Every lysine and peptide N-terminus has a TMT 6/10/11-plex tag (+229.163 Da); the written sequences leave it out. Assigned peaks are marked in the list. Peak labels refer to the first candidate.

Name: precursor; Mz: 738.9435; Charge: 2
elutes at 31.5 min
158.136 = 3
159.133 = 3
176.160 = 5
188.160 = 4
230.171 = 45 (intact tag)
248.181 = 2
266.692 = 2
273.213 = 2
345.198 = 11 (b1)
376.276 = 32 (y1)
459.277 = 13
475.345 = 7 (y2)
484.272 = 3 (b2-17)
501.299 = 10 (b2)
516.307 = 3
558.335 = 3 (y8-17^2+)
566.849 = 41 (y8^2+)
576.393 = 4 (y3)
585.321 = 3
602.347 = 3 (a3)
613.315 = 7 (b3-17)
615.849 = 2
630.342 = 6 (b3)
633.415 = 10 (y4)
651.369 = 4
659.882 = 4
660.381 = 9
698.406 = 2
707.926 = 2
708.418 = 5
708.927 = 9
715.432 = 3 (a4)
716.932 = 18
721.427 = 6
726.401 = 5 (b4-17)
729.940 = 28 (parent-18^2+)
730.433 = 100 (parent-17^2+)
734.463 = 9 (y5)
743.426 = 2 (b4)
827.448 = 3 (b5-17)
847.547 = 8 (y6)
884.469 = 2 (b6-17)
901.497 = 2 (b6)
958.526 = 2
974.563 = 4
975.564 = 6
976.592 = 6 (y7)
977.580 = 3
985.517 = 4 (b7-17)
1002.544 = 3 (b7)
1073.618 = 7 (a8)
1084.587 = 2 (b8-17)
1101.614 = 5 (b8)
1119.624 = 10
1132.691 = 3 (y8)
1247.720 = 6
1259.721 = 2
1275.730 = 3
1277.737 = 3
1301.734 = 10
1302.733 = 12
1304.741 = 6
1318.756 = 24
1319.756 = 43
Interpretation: DRELTGTVK
Confidence: firm, 99%
Mods: only the fixed ones; Elemental formula: C58[13C]8H115N15[15N]2O20; Theoretical neutral mass: 1475.8713 Da; Intensity explained: 61%; Cleavages seen: 8 of 8; Protein's organism: Drosophila melanogaster; Precursor neutral mass: 1475.872 Da

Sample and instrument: This one is from Drosophila melanogaster. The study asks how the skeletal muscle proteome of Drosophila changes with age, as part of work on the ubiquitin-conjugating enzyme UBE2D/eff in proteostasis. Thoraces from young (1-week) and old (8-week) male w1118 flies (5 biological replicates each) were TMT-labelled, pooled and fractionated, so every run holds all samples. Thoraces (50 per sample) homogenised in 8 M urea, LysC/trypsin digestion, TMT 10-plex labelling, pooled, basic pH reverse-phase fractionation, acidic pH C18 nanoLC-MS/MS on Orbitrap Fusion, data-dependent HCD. Proteins were digested with trypsin. Measured on Orbitrap Fusion (HCD).